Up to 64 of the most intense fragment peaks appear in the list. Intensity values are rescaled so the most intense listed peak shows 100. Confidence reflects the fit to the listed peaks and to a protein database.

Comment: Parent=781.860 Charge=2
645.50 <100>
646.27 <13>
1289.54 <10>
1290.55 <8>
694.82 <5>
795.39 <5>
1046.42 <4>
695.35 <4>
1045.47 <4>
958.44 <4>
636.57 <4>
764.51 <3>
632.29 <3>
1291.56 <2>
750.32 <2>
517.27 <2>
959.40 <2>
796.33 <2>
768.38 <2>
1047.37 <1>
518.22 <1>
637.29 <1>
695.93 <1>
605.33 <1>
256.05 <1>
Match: SSVPFSYYDNQQK (99%)
Mods: none
Elemental formula: C70H99N17O24
Share of listed intensity explained: 84%
Marked peaks: 645.50 [y10^2] | 1289.54 [y10] | 1290.55 [y10 isotope] | 694.82 [y11^2] | 795.39 [y6] | 1046.42 [b9] | 1045.47 [y8] | 958.44 [y7] | 632.29 [y5] | 750.32 [b7-18] | 517.27 [y4] | 959.40 [y7 isotope] | 796.33 [y6 isotope] | 768.38 [b7] | 1047.37 [b9 isotope] | 605.33 [b6] | 256.05 [b3-18]

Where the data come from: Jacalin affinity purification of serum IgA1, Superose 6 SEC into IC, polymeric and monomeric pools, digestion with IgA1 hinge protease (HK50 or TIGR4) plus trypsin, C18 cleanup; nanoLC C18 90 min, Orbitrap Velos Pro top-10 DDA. Recorded for this sample: organism: Homo sapiens; material: blood serum; extract: polymeric IgA1 fraction. Proteins were proteolysed with trypsin. Data were collected on LTQ Orbitrap Velos. Low-resolution MS/MS; allow 0.5 m/z on fragment masses.